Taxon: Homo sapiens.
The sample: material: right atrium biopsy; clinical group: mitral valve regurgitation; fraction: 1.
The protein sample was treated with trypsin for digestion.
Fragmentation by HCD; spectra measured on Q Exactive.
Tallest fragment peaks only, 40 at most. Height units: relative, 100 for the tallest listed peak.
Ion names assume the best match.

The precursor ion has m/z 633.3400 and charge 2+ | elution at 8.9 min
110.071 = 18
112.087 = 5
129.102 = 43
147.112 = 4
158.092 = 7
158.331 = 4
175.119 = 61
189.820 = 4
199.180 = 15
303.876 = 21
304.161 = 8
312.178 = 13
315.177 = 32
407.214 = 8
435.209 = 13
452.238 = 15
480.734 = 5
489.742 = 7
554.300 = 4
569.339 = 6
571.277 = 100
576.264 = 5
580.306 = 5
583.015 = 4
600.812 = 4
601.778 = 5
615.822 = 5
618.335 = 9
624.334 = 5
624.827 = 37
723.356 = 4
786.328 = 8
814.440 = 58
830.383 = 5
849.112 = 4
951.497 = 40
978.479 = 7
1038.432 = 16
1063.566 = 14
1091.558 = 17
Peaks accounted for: y1 +R 175.119 | y8 814.440 | y9 +H 951.497 | y10^2 +R 554.300 | b3 +SAR 315.177 | b4 +H 452.238 | b7 +PSS 723.356 | b10 +PSA 978.479 | b10^2 489.742 | b11 +L 1091.558 | y1-17 158.092 | b4-17 435.209 | b10-18^2 480.734 | a11 1063.566 | precursor-18^2 624.334 | precursor-17^2 624.827 | immonium H 110.071 | immonium R-17 112.087
Putative peptide: SARHPSSPSALR (confidence 99%)
Mods: none | Formula: C52H88N20O17 | Theoretical neutral mass: 1264.6636 Da | Precursor error: +1.4 ppm | Matched intensity: 54% | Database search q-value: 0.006 | From protein: Vinexin (SORBS3, O60504) | Residues: 539-550 | Species: Homo sapiens | Observed mass: 1264.665 Da